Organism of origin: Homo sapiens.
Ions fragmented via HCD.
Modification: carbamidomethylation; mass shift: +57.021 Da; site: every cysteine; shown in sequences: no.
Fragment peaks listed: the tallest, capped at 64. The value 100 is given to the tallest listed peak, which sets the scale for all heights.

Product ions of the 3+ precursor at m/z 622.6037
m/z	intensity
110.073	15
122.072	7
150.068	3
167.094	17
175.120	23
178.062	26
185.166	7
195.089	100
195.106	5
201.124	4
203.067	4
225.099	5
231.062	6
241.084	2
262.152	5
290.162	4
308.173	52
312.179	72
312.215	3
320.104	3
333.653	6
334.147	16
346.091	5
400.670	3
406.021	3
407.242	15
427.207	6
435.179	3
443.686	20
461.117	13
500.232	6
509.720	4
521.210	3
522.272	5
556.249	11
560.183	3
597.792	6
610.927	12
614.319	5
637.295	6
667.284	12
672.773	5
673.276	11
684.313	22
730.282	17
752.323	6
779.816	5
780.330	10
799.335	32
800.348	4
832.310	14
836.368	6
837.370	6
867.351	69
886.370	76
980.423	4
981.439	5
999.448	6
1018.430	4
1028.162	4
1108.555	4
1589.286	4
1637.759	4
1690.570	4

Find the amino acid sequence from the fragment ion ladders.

Precursor m/z 622.6037 at 3+ works out to 1864.789 Da neutral mass.

y series read C-terminus first; origin at water plus a proton (19.018):
y1 175.120: +156.102 = R
y2 312.179: +137.059 = H
y3 427.207: +115.028 = D
y4 556.249: +129.042 = E
y5 684.313: +128.064 = Q
y6 799.335: +115.022 = D
y7 886.370: +87.035 = S
y8 999.448: +113.078 = L/I
Gap from the last y ion to MH+: 866.35 = a gap (residues unknown)

Reading the b ions from the N-terminus, with a proton (1.007) as the start:
b2 195.089: +194.082 = a gap consistent with G + H
b3 308.173: +113.084 = L/I
b4 407.242: +99.069 = V
b5 522.272: +115.030 = D
b6 637.295: +115.023 = D
b7 752.323: +115.028 = D
b8 867.351: +115.028 = D
b9 980.423: +113.072 = L/I

What the steps support is <194.082>LVDDDDLSDQEDHR; they leave the rest open. Mass does not tell L from I, so L stands for either.

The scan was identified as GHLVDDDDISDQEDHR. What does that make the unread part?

GH accounts for the 194.082 gap (calc. 194.080).
The whole peptide comes to 1864.782 Da, against 1864.789 measured.

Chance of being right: 99%
Identified fragments: {"110.073": "H immonium", "167.094": "a(2)", "175.120": "y(1)", "195.089": "b(2)", "201.124": "int IS", "203.067": "int SD", "231.062": "int DD", "290.162": "b(3)-H2O", "308.173": "b(3)", "312.179": "y(2)", "333.653": "y(5)-H2O^2", "334.147": "y(5)-NH3^2", "346.091": "int DDD", "407.242": "b(4)", "427.207": "y(3)", "435.179": "y(7)-NH3^2", "443.686": "y(7)^2", "461.117": "int DDDD", "500.232": "y(8)^2", "522.272": "b(5)", "556.249": "y(4)", "637.295": "b(6)", "667.284": "y(5)-NH3", "672.773": "y(11)^2", "684.313": "y(5)", "730.282": "y(12)^2", "752.323": "b(7)", "779.816": "y(13)^2", "799.335": "y(6)", "836.368": "y(14)^2", "867.351": "b(8)", "886.370": "y(7)", "980.423": "b(9)", "981.439": "y(8)-H2O", "999.448": "y(8)"}